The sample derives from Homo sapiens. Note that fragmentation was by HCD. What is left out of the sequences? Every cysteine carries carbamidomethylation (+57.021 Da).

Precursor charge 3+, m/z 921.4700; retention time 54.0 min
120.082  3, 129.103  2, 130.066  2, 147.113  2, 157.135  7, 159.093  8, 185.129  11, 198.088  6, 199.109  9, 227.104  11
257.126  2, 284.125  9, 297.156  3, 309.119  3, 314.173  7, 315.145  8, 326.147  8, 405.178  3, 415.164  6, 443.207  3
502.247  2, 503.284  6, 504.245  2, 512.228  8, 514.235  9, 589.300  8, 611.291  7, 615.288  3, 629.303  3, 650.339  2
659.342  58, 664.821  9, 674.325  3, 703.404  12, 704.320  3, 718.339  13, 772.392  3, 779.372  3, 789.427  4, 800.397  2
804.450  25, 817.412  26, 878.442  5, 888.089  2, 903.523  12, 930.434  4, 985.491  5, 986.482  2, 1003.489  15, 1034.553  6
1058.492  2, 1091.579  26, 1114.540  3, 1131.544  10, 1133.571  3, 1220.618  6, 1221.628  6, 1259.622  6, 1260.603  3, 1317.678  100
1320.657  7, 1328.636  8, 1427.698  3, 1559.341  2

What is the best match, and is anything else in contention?
LAEFQEVWQQSVPEGMVTSLDQLK
Confidence in the match: fairly confident

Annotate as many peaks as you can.
120.082 immonium F, 129.103 y1-H2O, 147.113 y1, 157.135 a2, 159.093 immonium W, 185.129 b2, 199.109 PE-CO internal, 227.104 PE internal, 257.126 QQ internal, 284.125 PEG internal, 314.173 b3, 315.145 WQ internal, 405.178 EFQ internal, 415.164 PEGM internal, 443.207 WQQ internal, 503.284 y4, 504.245 FQEV internal, 514.235 PEGMV internal, 589.300 b5, 650.339 y12-H2O²⁺, 659.342 y12²⁺, 703.404 y6, 718.339 b6, 804.450 y7, 817.412 b7, 903.523 y8, 985.491 b8-H2O, 1003.489 b8, 1034.553 y9, 1091.579 y10, 1131.544 b9, 1220.618 y11, 1221.628 y11 isotope, 1259.622 b10, 1317.678 y12, 1328.636 b11-H2O, 1427.698 b12-H2O

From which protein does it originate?
Sister chromatid cohesion protein DCC1 (DSCC1, Q9BVC3), residues 285 to 308.

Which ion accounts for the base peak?
mz=1317.678; ion=y12; description=the last 12 residues (PEGMVTSLDQLK), charge 1+

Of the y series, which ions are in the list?
y1, y4, y6, y7, y8, y9, y10, y11 and y12.

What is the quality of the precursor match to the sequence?
Calculation gives m/z 921.4617, hence an error of +9.0 ppm.